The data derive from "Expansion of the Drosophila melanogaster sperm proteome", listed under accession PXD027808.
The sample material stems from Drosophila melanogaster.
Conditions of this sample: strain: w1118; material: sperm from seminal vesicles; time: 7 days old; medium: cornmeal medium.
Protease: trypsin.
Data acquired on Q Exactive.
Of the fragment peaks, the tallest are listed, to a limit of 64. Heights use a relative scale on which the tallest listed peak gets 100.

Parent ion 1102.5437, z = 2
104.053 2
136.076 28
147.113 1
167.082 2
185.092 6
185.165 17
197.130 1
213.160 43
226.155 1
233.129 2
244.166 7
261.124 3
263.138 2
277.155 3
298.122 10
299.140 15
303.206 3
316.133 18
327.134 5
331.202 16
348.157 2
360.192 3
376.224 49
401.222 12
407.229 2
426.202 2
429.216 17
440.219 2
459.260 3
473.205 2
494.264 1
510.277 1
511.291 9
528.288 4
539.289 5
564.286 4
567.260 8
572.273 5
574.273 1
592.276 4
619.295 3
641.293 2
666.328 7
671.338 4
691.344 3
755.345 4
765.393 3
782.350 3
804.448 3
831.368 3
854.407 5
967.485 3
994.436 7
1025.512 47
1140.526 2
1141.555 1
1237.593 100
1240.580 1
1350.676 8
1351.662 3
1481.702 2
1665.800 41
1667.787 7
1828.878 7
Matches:
#1 VIYYPSMIPDPYVVC(cam)YPK - 99%
PTMs: carbamidomethylation on C15
Formula: C106H154N20O27S2
Precursor error: -0.2 ppm
Matched intensity: 85%
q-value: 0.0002
Measured neutral mass: 2203.073 Da
Order not fixed by the main ion series: V1-I2, P5-S6, P9-D10, P11-Y12
Ions assigned:
1237.593: y10
376.224: b3
1025.512: y8
213.160: b2
1665.800: y14
136.076: imm Y
316.133: int(PSM)
429.216: int(PSMI)
185.165: a2
299.140: int(YY-CO)
298.122: int(PSM-H2O)
511.291: a4
1350.676: y11
567.260: y4
1828.878: y15
666.328: y5
244.166: y2
185.092: int(PS)
854.407: b7
539.289: b4
572.273: int(PDPYV)
327.134: int(YY)
671.338: int(PDPYVV)
261.124: int(YP)
619.295: y10 2+
782.350: int(PYVVC(cam)Y)
360.192: int(PYV)
765.393: y6
459.260: int(PYVV)
277.155: int(IY)
1481.702: y12
167.082: int(PS-H2O)
641.293: int(PSMIPD)
440.219: int(IYY)
263.138: int(YV)
233.129: int(YP-CO)
473.205: int(PDPY)
407.229: y3
348.157: int(YPS)
104.053: imm M
226.155: y2-H2O
147.113: y1